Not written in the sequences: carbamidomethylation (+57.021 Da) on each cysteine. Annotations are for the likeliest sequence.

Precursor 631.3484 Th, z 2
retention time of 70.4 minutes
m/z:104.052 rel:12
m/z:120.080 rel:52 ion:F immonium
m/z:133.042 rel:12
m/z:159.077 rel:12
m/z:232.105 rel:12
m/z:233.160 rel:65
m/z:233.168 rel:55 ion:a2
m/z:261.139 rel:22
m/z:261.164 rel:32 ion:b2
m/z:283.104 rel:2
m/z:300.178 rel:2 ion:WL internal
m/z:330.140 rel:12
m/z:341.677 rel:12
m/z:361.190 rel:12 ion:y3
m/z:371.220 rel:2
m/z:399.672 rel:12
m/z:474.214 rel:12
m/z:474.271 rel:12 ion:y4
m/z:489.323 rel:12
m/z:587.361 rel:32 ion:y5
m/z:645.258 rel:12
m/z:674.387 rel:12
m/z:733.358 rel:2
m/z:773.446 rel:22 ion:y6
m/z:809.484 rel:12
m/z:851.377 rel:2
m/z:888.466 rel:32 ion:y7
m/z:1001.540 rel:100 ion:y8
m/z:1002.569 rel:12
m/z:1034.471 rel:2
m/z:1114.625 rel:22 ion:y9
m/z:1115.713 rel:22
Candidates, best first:
* FLLDWLIEGR, probability 99%
Elemental formula: C61H92N14O15 | Calculated mass: 1260.6867 Da | Precursor mass error: -3.5 ppm | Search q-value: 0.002 | Neutral mass: 1260.682 Da | Residues whose order the peaks leave open: E8-R10

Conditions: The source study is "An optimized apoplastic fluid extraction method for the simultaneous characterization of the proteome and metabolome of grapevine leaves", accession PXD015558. Origin (species): Vitis vinifera. Recorded for this sample: material: leaf apoplastic fluid; extract: apoplastic proteins, methanol/ammonium acetate precipitated, in-gel trypsin digest. Digestion: trypsin. The data come from TripleTOF 6600.